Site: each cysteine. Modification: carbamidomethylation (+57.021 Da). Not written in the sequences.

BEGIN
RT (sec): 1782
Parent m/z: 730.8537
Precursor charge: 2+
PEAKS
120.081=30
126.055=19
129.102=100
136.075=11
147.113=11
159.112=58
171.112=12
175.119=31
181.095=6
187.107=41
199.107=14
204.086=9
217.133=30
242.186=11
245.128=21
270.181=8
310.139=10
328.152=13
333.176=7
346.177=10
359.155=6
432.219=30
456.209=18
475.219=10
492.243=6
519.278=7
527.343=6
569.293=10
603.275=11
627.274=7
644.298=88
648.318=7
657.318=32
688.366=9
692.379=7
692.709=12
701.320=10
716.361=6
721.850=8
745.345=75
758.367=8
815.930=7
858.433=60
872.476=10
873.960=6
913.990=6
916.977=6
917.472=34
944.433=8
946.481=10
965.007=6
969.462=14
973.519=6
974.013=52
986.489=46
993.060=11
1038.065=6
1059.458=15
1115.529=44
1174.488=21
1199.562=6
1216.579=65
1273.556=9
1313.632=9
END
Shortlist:
- FPTEQLTPDQER | 99%
Modifications: none | Formula: C63H97N17O23 | Calculated monoisotopic mass: 1459.6943 Da | Error: -1.0 ppm | Backbone bonds with an ion: 9 of 11 | Order not shown by the fragments: P8-D9, Q10-E11
Explained peaks: {"y1": 175.12, "y3": 432.22, "y5": 644.30, "y6": 745.35, "y7": 858.43, "y8": 986.49, "y9": 1115.53, "y10": 1216.58, "y11": 1313.63, "y11 2+": 657.32, "b2": 245.13, "b3": 346.18, "b4": 475.22, "b5": 603.28, "b6": 716.36, "y5-NH3": 627.27, "y8-NH3": 969.46, "y10-NH3": 1199.56, "y11-H2O 2+": 648.32, "a2": 217.13, "a6": 688.37, "precursor-H2O 2+": 721.85, "internal-PT-CO": 171.11, "internal-PT": 199.11, "internal-PTE-H2O": 310.14, "internal-PTE": 328.15, "internal-TEQ": 359.16, "internal-PTEQ": 456.21, "internal-PTEQL": 569.29, "imm(F)": 120.08}

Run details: The digesting enzyme was trypsin. Spectra were recorded on Q Exactive HF using HCD fragmentation.